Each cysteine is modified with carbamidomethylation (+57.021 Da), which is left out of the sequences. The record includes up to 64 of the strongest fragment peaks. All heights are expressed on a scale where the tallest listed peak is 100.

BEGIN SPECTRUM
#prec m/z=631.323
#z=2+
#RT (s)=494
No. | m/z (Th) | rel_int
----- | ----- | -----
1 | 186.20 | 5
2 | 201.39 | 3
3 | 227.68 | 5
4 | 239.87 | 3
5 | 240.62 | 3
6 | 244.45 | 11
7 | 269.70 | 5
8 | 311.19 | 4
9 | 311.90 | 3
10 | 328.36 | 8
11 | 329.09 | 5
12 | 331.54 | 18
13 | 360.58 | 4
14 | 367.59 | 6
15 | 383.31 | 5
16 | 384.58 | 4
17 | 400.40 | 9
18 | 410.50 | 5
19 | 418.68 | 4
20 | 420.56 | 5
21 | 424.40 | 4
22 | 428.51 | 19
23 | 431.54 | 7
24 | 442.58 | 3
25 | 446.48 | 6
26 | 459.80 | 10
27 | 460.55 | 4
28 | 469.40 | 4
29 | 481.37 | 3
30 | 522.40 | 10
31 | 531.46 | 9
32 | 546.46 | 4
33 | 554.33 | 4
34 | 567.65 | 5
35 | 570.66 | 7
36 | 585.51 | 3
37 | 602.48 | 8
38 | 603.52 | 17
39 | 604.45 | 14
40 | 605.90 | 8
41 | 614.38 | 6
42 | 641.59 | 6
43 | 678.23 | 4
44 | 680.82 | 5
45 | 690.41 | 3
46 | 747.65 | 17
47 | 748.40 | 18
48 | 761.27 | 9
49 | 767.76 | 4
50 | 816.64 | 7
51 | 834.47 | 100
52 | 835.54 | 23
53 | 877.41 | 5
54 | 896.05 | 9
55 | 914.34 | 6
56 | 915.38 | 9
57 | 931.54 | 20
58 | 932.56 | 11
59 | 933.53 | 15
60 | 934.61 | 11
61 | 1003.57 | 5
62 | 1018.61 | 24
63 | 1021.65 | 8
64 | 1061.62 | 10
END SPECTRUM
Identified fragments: 244.45 y2 +PK | 331.54 y3 +S | 546.46 y6 +SGA | 603.52 y7 +G | 690.41 y8 +S | 747.65 y9 +G | 834.47 y10 +S | 933.53 y11 +V | 1061.62 y12 +Q | 531.46 y12 2+ | 201.39 b2 +VT | 428.51 b4 +QV | 931.54 b11 | 1018.61 b12 +S | 585.51 y7-H2O | 816.64 y10-H2O | 311.19 b3-H2O | 410.50 b4-H2O | 554.33 b6-H2O | 641.59 b7-H2O | 400.40 a4 | 835.54 y10 isotope | 932.56 b11 isotope | 934.61 y11 isotope
Matches:
  VTQVSGSGSGASPK (99%)
Mods: none; Chemical formula: C51H88N16O21; Monoisotopic mass: 1260.6310 Da; Bonds covered: 9 of 13; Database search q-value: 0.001; Organism: Streptomyces lividans

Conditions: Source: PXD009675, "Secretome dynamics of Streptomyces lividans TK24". Species: Streptomyces lividans TK24. The study follows how the secreted proteome of Streptomyces lividans TK24 changes with growth medium and growth phase. Cultures were grown in minimal medium, minimal medium with casamino acids, nutrient broth or phage medium. Culture supernatants were sampled in mid-log, late-log and stationary phase, with biological replicates. Recorded for this sample: strain: TK24; material: culture supernatant (secretome); medium: minimal medium; time: late-log exponential phase; method: in-solution digestion. Protease: trypsin. Method used for fragmentation: CID. Fragments were measured at unit resolution, so match them within 0.5 m/z.